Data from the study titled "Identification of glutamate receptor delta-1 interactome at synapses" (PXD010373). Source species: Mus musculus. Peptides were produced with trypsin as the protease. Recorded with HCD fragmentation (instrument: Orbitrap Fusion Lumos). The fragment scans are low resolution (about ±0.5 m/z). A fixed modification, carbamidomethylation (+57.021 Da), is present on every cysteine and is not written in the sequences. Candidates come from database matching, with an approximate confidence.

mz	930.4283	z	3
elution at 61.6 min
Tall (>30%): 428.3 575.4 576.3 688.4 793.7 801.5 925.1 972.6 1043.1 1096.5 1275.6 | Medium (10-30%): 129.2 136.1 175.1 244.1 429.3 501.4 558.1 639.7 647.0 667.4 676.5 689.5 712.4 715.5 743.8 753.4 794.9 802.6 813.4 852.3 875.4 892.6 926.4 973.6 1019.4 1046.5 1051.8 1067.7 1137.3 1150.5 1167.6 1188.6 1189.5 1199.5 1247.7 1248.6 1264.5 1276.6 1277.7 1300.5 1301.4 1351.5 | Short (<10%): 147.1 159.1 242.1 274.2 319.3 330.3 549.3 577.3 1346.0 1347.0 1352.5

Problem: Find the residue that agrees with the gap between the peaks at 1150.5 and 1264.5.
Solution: The gap is 114.0, which matches asparagine (N), residue mass 114.0.

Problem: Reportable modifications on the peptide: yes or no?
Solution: No, none to report.

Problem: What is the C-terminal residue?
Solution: R, that is, arginine.

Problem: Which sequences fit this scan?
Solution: QASRESTDGSMNSYSSEGNLIFPGVR
Confidence: confident

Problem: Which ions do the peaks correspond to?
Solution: 175.1 y1, 274.2 y2, 428.3 y4, 575.4 y5, 688.4 y6, 801.5 y7, 972.6 y9, 1188.6 y11, 1275.6 y12, 330.3 b6 2+, 875.4 b8, 1019.4 b10, 1150.5 b11, 1264.5 b12, 1351.5 b13, 676.5 b13 2+, 1051.8 b20 2+, 667.4 b13-H2O 2+, 136.1 Y immonium, 429.3 y4 13C, 576.3 y5 13C, 689.5 y6 13C, 802.6 y7 13C, 973.6 y9 13C, 1276.6 y12 13C, 1352.5 b13 13C

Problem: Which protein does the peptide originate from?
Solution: Regulating synaptic membrane exocytosis protein 2 (Rims2, Q9EQZ7), residues 1322 to 1347.

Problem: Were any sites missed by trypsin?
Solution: Yes: after R4 (1 in all).